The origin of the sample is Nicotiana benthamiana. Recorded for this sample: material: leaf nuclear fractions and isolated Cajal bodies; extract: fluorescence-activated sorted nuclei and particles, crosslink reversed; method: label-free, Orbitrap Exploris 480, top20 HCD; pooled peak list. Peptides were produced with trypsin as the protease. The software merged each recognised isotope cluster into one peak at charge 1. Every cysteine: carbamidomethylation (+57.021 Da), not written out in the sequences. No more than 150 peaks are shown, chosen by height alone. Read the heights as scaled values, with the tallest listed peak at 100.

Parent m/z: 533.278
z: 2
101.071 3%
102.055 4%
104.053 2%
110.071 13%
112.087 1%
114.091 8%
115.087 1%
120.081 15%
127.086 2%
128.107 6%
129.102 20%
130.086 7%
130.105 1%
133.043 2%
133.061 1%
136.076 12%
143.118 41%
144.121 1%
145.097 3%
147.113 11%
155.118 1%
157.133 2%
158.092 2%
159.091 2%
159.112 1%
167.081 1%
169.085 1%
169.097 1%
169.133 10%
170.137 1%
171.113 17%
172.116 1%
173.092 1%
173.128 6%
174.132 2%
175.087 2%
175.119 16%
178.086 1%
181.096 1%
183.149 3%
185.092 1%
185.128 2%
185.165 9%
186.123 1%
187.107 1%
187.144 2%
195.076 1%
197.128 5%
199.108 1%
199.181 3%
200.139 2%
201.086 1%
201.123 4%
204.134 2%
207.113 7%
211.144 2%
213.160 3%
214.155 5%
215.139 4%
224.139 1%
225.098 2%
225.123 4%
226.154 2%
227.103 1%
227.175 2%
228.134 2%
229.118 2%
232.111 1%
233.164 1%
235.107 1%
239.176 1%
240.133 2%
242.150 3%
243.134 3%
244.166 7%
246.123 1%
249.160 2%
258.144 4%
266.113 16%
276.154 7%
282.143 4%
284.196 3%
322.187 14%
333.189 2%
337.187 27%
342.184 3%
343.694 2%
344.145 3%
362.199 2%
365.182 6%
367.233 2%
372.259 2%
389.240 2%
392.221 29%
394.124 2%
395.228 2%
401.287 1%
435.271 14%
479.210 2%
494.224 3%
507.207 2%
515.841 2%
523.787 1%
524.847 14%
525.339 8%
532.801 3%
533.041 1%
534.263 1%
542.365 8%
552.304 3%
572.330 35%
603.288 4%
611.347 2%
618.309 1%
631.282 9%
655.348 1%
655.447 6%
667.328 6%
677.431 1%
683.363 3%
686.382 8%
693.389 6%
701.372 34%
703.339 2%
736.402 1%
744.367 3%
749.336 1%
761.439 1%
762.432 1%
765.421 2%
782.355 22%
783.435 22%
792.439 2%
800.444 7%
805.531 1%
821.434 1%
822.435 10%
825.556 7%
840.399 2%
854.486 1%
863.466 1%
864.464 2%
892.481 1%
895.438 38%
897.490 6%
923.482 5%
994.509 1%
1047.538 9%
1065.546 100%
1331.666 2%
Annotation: 175.12 y1, 322.19 y2, 435.27 y3, 572.33 y4, 701.37 y5, 800.44 y6, 897.49 y7, 266.11 b3, 365.18 b4, 494.22 b5, 631.28 b6, 744.37 b7, 158.09 y1-NH3, 683.36 y5-H2O, 342.18 y5-H2O²⁺, 337.19 a4, 603.29 a6, 1065.55 precursor, 101.07 immonium Q, 102.06 immonium E, 110.07 immonium H, 112.09 immonium R-NH3, 120.08 immonium F
Proposed peptides:
1. (pyro)-QGPVEHIFR (0.99)
Modifications: cyclisation to pyroglutamate on the N-terminus; Residues whose order the peaks leave open: Q1-G2